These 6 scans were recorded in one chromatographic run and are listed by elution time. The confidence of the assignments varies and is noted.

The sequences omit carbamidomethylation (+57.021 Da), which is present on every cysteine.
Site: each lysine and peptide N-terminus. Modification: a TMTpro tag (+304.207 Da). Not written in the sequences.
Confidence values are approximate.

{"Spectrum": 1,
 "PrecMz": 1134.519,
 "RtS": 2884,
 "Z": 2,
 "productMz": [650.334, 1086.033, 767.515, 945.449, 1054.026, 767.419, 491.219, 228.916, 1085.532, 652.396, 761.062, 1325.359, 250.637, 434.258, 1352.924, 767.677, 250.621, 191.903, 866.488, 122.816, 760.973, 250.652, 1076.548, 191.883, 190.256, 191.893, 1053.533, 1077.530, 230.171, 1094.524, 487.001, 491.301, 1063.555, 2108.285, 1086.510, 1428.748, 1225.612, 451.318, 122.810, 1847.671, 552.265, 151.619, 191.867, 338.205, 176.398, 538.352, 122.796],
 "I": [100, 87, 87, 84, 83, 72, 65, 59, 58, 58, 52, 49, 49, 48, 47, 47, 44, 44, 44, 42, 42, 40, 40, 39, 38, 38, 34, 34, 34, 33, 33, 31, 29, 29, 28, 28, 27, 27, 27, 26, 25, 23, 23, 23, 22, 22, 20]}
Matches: {"ESEPES(ph)PM(ox)DVDNSK": "almost certain, 99%"}
Fragment matches: 434.258 [b1], 451.318 [y1], 538.352 [y2], 650.334 [b3], 652.396 [y3], 767.419 [y4], 866.488 [y5], 945.449 [b6-98], 1085.532 [precursor-98^2], 1086.033 [precursor-98^2 isotope], 1225.612 [y8]

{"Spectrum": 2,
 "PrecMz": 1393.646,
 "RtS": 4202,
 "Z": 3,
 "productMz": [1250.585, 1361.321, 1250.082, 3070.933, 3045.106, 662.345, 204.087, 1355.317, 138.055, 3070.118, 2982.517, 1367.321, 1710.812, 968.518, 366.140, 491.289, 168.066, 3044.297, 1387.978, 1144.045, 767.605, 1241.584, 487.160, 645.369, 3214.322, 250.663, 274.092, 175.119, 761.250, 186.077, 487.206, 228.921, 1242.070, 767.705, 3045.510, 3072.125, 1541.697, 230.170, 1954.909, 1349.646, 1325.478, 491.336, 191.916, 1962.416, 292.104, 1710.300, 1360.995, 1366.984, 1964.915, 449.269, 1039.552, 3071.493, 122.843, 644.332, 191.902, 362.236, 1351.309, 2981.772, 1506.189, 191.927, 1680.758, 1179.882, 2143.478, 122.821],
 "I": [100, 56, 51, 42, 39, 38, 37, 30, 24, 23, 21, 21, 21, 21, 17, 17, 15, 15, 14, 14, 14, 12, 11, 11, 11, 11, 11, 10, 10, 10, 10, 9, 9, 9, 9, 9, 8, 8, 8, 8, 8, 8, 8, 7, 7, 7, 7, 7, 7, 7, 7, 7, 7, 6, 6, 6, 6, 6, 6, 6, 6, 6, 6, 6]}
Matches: {"GSGSS(ph)PQLANNPADPDREAEEESASASTAPPEGTQLAR": "about even, 55%", "GSGS(ph)SPQLANNPADPDREAEEESASASTAPPEGTQLAR": "less likely, 5%", "something unlisted": "about even, 40%"}
The doubt is over which residue is modified.
Fragment matches (top candidate): 175.119 [y1], 362.236 [b1], 449.269 [b2], 645.369 [y6], 662.345 [b5-98], 968.518 [y9], 1039.552 [y10], 1144.045 [y22^2], 1250.082 [y24^2], 1250.585 [y24^2 isotope], 1360.995 [precursor-98^3], 1387.978 [precursor-17^3], 1680.758 [b14], 1710.300 [y33^2], 1710.812 [y33^2 isotope]

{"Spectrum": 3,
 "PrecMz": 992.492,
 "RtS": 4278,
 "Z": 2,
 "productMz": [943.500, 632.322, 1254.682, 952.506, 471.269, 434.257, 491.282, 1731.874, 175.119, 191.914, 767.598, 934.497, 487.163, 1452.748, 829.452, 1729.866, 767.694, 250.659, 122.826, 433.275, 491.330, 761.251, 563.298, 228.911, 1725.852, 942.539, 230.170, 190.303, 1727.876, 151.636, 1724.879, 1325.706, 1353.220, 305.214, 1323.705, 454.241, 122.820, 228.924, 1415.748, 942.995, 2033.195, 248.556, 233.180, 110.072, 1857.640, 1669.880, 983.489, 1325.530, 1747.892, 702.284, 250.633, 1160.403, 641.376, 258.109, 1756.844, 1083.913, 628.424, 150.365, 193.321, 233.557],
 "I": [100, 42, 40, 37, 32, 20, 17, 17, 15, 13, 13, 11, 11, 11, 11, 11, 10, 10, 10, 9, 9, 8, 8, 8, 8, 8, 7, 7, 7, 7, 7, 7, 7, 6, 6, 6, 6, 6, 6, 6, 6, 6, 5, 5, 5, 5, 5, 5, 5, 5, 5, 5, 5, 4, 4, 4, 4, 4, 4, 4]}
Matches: {"EES(ph)PSQLTSAVPAQR": "almost certain, 99%"}
Fragment matches: 175.119 [y1], 305.214 [cleaved tag], 434.257 [b1], 454.241 [y4-17], 471.269 [y4], 563.298 [b2], 632.322 [b3-98], 641.376 [y6], 829.452 [y8], 942.539 [y9], 943.500 [precursor-98^2], 983.489 [precursor-18^2], 1254.682 [y12], 1323.705 [y13-98], 1415.748 [b11-98], 1452.748 [y14-98]

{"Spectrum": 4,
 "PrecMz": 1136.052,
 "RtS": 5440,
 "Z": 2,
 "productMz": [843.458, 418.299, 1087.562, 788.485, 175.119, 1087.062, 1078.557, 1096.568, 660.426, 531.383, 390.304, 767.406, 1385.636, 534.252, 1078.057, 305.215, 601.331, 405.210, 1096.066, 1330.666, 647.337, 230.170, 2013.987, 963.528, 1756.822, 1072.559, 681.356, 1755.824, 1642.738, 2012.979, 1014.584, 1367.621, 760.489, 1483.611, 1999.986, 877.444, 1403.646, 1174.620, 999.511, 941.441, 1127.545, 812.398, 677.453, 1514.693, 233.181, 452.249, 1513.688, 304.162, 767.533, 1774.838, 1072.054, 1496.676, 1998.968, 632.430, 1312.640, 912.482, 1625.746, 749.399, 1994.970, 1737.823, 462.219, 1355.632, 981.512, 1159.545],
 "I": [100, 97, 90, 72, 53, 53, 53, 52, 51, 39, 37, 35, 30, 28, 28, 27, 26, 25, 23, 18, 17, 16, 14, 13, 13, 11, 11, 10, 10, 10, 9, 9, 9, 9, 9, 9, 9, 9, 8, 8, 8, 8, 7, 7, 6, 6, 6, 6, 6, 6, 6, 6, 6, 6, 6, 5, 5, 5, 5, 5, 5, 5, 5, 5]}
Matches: {"IIEQPECSS(ph)PVIETER": "highly likely, 95%"}
Fragment matches: 175.119 [y1], 304.162 [y2], 305.215 [cleaved tag], 390.304 [a1], 405.210 [y3], 418.299 [b1], 531.383 [b2], 534.252 [y4], 632.430 [a3], 647.337 [y5], 660.426 [b3], 760.489 [a4], 788.485 [b4], 843.458 [y7], 912.482 [y8-98], 999.511 [y9-98], 1014.584 [b6], 1087.062 [precursor-98^2], 1087.562 [precursor-98^2 isotope], 1127.545 [precursor-17^2], 1159.545 [y10-98], 1174.620 [b7], 1330.666 [b9-98], 1385.636 [y12-98], 1483.611 [y12], 1513.688 [y13-98], 1514.693 [y13-98 isotope], 1642.738 [y14-98], 1755.824 [y15-98], 1756.822 [y15-98 isotope]

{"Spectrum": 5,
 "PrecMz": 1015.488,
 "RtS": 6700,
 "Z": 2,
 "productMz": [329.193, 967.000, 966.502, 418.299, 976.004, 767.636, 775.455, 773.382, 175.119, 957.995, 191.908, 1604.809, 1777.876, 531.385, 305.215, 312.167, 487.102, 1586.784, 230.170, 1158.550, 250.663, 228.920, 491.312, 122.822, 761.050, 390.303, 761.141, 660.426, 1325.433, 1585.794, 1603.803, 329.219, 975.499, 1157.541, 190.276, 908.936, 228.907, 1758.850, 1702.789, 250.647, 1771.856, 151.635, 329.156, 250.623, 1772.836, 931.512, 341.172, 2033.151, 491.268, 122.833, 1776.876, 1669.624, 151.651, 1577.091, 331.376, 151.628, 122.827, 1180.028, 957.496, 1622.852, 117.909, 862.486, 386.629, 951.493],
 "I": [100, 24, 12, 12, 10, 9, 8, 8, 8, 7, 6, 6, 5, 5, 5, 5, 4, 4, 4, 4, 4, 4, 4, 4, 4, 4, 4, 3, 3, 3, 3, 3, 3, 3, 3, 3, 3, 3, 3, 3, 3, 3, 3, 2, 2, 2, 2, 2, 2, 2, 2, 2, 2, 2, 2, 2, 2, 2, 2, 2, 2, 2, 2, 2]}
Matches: {"LLEDSS(ph)LDTEVDPGR": "highly likely, 95%", "LLEDS(ph)SLDTEVDPGR": "less likely, 5%"}
The doubt is over which residue is modified.
Fragment matches (top candidate): 175.119 [y1], 305.215 [cleaved tag], 312.167 [y3-17], 329.193 [y3], 390.303 [a1], 418.299 [b1], 531.385 [b2], 660.426 [b3], 773.382 [y7], 775.455 [b4], 862.486 [b5], 931.512 [b6-98], 966.502 [precursor-98^2], 967.000 [precursor-98^2 isotope], 1157.541 [y11-98], 1158.550 [y11-98 isotope], 1603.803 [b12-98], 1604.809 [b12-98 isotope]

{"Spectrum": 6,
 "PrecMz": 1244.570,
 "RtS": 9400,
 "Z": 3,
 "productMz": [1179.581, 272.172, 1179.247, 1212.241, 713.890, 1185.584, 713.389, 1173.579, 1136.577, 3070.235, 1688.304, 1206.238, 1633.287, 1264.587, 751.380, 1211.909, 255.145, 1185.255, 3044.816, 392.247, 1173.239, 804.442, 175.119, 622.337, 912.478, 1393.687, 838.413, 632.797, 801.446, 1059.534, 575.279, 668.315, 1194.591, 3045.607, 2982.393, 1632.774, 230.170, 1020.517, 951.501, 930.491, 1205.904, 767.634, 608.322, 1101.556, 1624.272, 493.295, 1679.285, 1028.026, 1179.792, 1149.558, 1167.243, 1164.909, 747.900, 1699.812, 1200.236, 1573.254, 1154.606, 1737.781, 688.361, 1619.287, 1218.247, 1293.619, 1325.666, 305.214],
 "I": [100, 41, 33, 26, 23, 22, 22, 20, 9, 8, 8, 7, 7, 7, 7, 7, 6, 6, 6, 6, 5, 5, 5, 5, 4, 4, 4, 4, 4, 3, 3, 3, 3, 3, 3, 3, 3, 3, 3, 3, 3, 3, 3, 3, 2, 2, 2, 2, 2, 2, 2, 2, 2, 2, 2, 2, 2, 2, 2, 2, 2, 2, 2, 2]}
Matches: {"STEESLS(ph)EDAFTESELS(ph)PIREELLSSEPR": "almost certain, 99%"}
Fragment matches: 175.119 [y1], 255.145 [y2-17], 272.172 [y2], 305.214 [cleaved tag], 392.247 [b1], 493.295 [b2], 575.279 [y5], 608.322 [y10^2], 622.337 [b3], 688.361 [y6], 713.389 [y12^2], 713.890 [y12^2 isotope], 747.900 [y13-98^2], 751.380 [b4], 801.446 [y7], 804.442 [y14-98^2], 838.413 [b5], 912.478 [y8-18], 930.491 [y8], 951.501 [b6], 1020.517 [b7-98], 1059.534 [y9], 1136.577 [y20-98^2], 1149.558 [b8-98], 1211.909 [precursor-98^3], 1212.241 [precursor-98^3 isotope], 1264.587 [b9-98]

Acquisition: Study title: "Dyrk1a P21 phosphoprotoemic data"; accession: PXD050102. Species sampled: Mus musculus. The study characterises knock-in mice carrying a human autism-linked Dyrk1a frameshift mutation (I48K) and tests whether early chronic lithium treatment rescues their phenotypes. Whole-brain phospho-proteomes were compared between wild-type and mutant mice, vehicle- or lithium-treated, at postnatal day 21. Only two fraction runs are deposited, so each run likely holds several conditions. Recorded for this sample: material: whole brain; time: postnatal day 21; extract: phosphopeptide immunoaffinity enrichment. Proteins were proteolysed with trypsin. Fragment spectra were generated by HCD and measured on Orbitrap Fusion.